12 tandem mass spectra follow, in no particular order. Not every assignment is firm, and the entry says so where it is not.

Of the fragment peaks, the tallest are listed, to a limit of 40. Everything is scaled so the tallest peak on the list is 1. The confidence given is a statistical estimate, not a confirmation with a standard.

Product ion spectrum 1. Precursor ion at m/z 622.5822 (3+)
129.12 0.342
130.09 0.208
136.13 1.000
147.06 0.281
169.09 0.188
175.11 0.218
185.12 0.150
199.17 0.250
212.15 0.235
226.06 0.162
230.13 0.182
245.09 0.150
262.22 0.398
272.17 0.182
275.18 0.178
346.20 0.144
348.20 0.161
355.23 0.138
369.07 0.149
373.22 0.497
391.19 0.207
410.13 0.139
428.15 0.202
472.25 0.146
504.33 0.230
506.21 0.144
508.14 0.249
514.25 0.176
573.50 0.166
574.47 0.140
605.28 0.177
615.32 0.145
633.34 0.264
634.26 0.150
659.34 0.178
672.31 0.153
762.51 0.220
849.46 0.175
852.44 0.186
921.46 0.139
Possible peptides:
#1 KTS[Phospho]FDENDSEELEDK, probability 0.75
#2 KT[Phospho]SFDENDSEELEDK, probability 0.20
Positional isomers that this scan does not fully resolve.
Neutral mass: 1864.725 Da
Annotated peaks (first sequence): y1 147.06; y2 262.22; y3 391.19; y4 504.33; y5 633.34; y6 762.51; y7 849.46; b2 230.13; b3++ 199.17; b5 659.34; y1-H2O 129.12; y3-H2O 373.22; y5-H2O 615.32; b2-H2O 212.15

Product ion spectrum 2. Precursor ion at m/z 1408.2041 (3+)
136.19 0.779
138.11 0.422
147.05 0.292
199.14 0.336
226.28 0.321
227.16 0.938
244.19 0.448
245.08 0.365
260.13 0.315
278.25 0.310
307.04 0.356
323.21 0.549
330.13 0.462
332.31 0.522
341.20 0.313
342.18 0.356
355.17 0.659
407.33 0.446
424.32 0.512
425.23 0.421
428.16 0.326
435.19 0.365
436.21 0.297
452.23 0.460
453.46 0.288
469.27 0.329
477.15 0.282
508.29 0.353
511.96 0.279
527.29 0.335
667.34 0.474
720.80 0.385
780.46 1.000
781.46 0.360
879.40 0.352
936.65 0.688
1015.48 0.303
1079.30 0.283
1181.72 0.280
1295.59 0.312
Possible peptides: unidentified
Neutral mass: 4221.590 Da

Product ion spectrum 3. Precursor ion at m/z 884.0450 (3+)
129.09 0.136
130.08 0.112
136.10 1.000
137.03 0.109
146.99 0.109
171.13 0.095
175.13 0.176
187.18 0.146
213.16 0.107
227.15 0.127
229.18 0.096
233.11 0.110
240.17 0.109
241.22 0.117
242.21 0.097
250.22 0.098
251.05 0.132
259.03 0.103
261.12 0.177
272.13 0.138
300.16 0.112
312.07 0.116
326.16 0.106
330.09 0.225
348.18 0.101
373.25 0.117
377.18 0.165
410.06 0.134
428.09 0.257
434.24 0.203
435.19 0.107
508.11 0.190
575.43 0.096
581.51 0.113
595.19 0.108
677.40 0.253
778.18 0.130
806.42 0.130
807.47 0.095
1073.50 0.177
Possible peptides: unassigned
Neutral mass: 2649.113 Da

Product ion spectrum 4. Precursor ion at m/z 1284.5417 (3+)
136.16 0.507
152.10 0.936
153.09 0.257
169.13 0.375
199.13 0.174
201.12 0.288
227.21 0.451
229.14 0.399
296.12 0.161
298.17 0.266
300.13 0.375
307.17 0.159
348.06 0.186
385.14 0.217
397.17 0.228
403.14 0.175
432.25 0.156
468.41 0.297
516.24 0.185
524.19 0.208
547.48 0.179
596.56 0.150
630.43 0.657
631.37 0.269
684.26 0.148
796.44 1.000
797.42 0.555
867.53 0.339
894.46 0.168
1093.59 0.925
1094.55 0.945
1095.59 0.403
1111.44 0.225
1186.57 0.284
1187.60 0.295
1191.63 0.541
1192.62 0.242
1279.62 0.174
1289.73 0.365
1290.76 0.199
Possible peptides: none found
Neutral mass: 3850.603 Da

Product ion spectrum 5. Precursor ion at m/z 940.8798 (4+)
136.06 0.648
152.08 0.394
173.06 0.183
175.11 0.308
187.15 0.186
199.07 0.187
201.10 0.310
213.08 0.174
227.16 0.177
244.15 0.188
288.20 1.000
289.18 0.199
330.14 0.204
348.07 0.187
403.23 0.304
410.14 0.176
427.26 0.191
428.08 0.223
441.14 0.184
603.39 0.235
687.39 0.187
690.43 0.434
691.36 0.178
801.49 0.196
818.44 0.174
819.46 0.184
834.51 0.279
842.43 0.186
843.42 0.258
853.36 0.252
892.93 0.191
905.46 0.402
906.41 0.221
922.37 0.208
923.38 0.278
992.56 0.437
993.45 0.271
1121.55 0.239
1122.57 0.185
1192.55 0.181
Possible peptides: unidentified
Neutral mass: 3759.490 Da

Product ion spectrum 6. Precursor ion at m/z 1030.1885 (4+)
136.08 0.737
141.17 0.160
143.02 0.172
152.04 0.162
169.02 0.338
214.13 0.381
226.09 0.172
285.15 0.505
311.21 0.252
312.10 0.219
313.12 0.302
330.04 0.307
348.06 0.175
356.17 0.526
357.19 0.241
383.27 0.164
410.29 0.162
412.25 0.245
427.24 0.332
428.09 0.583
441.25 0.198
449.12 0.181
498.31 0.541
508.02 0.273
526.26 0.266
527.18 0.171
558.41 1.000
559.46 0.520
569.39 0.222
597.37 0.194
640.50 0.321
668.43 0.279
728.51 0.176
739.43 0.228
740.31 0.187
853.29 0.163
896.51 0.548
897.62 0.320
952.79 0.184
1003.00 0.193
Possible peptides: no peptide assigned
Neutral mass: 4116.725 Da

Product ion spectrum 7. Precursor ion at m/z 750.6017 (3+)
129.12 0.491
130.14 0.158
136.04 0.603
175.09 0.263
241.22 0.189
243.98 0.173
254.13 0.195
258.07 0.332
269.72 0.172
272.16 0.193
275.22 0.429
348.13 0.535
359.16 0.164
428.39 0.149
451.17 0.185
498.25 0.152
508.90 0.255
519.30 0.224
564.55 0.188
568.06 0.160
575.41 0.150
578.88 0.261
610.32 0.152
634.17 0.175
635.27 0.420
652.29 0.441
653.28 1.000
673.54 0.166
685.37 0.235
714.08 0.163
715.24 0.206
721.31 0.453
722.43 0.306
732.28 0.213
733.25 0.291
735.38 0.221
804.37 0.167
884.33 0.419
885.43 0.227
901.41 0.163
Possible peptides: no confident match
Neutral mass: 2248.783 Da

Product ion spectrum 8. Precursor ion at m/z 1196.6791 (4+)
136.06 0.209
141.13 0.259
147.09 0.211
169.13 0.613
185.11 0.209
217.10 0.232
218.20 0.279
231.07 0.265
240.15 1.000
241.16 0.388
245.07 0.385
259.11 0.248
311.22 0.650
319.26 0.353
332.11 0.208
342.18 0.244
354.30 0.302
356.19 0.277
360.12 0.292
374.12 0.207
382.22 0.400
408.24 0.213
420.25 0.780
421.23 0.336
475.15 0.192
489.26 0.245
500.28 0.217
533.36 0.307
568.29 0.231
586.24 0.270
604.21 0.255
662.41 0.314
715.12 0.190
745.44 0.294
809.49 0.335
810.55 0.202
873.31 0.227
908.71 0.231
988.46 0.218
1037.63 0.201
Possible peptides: unidentified
Neutral mass: 4782.687 Da

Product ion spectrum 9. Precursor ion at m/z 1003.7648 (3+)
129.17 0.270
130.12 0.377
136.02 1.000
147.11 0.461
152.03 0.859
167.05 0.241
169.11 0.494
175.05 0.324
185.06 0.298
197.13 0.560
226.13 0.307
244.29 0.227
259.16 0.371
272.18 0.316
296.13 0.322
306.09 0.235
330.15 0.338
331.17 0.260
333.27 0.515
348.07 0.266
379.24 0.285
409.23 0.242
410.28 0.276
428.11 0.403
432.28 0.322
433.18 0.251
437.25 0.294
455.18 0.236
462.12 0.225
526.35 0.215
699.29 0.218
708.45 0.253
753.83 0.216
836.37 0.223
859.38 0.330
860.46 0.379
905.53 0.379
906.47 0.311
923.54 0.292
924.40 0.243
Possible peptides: unassigned
Neutral mass: 3008.273 Da

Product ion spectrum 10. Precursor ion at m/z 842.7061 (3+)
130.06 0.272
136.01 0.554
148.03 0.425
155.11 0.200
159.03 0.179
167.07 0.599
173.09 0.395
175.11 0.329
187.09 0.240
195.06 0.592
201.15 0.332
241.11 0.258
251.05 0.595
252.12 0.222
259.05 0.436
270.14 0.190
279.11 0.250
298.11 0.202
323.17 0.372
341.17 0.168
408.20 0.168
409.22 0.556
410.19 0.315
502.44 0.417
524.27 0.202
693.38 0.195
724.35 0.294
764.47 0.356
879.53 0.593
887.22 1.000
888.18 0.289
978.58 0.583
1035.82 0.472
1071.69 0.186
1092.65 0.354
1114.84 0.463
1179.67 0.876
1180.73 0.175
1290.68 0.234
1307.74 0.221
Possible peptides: unassigned
Neutral mass: 2525.096 Da

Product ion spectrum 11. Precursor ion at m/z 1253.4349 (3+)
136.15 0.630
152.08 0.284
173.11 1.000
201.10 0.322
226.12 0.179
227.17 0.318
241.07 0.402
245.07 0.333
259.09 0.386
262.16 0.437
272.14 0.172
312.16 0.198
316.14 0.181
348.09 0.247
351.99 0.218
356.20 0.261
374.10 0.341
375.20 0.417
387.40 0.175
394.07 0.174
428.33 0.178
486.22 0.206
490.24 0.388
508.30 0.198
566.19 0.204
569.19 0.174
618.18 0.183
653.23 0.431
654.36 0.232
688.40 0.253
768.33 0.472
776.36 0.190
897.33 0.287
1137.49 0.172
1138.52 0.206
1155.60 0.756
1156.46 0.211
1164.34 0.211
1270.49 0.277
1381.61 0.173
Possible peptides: unidentified
Neutral mass: 3757.283 Da

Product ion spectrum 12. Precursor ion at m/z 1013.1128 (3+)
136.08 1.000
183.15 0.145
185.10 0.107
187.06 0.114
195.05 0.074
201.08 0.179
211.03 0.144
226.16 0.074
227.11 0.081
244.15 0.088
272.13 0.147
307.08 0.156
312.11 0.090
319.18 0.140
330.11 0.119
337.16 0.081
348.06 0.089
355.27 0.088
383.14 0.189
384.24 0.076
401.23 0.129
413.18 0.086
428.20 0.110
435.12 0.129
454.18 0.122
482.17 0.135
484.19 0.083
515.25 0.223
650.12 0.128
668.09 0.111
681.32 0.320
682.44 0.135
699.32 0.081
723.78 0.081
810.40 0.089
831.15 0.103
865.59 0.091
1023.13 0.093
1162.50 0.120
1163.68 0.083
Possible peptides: unknown
Neutral mass: 3036.317 Da

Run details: The analysed material came from Mus musculus. MS instrument: Orbitrap Fusion Lumos. Fragment m/z values are accurate only to about 0.5.